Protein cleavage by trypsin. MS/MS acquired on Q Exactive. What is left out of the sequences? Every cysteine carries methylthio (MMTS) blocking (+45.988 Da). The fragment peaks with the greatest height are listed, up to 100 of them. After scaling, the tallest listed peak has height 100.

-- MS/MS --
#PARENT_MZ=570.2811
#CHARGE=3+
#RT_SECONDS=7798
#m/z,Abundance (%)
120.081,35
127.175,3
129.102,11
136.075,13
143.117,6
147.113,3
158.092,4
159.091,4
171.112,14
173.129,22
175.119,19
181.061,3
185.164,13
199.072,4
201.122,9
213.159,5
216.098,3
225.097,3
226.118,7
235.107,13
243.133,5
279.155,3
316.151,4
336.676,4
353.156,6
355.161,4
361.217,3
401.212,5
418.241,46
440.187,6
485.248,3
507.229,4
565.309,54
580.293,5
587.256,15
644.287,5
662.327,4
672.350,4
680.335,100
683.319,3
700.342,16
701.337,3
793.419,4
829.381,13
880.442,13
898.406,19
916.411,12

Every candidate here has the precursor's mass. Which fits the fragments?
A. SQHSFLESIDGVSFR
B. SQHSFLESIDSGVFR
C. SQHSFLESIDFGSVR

C, SQHSFLESIDFGSVR. Series b and y, matched ions: 12 for A, 12 for B and 14 for C.

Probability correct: 99%
Marked peaks: Imm-F 120.08, y1-17 158.09, internal SI-28 173.13, y1 175.12, b2-17 199.07, internal SI 201.12, b2 216.10, internal HS 225.10, internal SF 235.11, internal LE 243.13, internal SID 316.15, b3 353.16, y3 361.22, y4-17 401.21, y4 418.24, b4 440.19, internal HSFL 485.25, y5 565.31, b5 587.26, y6-18 662.33, y6 680.34, b6-17 683.32, b6 700.34, y7 793.42, b7 829.38, y8 880.44, b8-18 898.41, b8 916.41